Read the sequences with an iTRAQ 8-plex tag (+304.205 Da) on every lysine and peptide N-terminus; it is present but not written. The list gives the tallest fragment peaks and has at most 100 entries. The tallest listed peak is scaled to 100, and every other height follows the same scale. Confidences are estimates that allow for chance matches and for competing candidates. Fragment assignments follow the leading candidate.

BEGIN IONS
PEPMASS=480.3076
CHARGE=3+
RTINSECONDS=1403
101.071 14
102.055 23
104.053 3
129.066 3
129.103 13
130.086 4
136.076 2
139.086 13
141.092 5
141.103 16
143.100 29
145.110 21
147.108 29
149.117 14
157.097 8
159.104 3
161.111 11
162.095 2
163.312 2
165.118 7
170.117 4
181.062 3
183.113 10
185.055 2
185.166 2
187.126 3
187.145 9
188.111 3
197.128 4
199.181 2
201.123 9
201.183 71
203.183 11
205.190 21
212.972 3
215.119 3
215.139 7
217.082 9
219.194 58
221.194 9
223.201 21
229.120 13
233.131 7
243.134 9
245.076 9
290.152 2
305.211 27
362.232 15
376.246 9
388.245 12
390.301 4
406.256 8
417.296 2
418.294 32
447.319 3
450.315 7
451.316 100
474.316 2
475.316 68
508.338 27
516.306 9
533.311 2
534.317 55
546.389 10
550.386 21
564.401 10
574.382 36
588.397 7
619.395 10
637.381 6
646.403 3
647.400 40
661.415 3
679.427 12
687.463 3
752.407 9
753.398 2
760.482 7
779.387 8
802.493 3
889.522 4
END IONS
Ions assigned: 451.316 [y(1) +K], 550.386 [y(2) +V], 679.427 [y(3) +E], 406.256 [b(1) +T], 534.317 [b(2) +Q], 647.400 [b(3) +L], 760.482 [b(4) +L], 889.522 [b(5) +E], 661.415 [y(3)-18], 388.245 [y(4)-17(2+)], 516.306 [b(2)-18], 101.071 [immonium Q], 102.055 [immonium E], 305.211 [tag ion]
Proposed peptide: TQLLEVK
Confidence: 98%
Chemical formula: C51[13C]14H115N15[15N]2O18
Explained intensity: 30%
Backbone bonds with an ion: 6 of 6
Residues whose order the peaks leave open: none

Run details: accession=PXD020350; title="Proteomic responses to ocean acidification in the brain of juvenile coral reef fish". This sample is of Acanthochromis polyacanthus origin. The sample: material: whole brain; time: juvenile, 5 weeks old; extract: protein, tryptic peptides, SCX fractionated; mixed channels: control and elevated CO2 (short-term, long-term, inter-generational) for sensitive and tolerant parental phenotypes. Enzyme used for proteolysis: trypsin. Instrument | Q Exactive HF.